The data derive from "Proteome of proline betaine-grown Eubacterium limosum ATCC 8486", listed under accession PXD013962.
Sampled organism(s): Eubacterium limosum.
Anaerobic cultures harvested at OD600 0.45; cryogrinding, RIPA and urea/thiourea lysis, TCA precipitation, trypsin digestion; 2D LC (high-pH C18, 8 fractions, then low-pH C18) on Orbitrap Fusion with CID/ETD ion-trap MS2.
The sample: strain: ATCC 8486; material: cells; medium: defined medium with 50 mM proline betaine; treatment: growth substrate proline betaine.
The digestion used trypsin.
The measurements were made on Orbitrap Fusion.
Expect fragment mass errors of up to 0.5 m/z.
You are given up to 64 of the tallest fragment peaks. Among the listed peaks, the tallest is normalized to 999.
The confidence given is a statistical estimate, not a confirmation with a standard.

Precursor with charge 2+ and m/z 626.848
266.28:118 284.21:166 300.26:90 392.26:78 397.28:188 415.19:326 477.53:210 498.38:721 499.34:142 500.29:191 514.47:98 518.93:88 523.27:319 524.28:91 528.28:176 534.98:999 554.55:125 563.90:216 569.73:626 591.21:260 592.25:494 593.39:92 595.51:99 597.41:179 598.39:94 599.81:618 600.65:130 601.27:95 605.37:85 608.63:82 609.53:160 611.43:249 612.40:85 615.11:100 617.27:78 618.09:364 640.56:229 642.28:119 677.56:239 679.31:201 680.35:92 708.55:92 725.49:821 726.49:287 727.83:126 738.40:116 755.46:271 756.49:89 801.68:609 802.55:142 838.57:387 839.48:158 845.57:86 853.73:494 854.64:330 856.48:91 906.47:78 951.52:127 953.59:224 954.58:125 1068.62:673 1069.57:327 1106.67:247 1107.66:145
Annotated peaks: 284.21 (y_2) | 397.28 (y_3) | 498.38 (y_4) | 611.43 (y_5) | 725.49 (y_6) | 838.57 (y_7) | 953.59 (y_8) | 477.53 (y_8²⁺) | 1068.62 (y_9) | 534.98 (y_9²⁺) | 300.26 (b_3) | 415.19 (b_4) | 528.28 (b_5) | 642.28 (b_6) | 755.46 (b_7) | 856.48 (b_8) | 1106.67 (b_10) | 266.28 (y_2-H2O) | 738.40 (b_7-NH3) | 951.52 (b_9-H2O) | 500.29 (a_5) | 618.09 (p-H2O²⁺) | 499.34 (y_4 iso1) | 612.40 (y_5 iso1) | 726.49 (y_6 iso1) | 756.49 (b_7 iso1) | 954.58 (y_8 iso1) | 1069.57 (y_9 iso1) | 1107.66 (b_10 iso1)
Putative peptide: ALDDINITIHK [0.99]
Modifications: none; Calculated monoisotopic mass: 1251.6823 Da; Bond coverage: 9 of 10; Observed mass: 1251.681 Da; Stretches of unproven order: A1-L2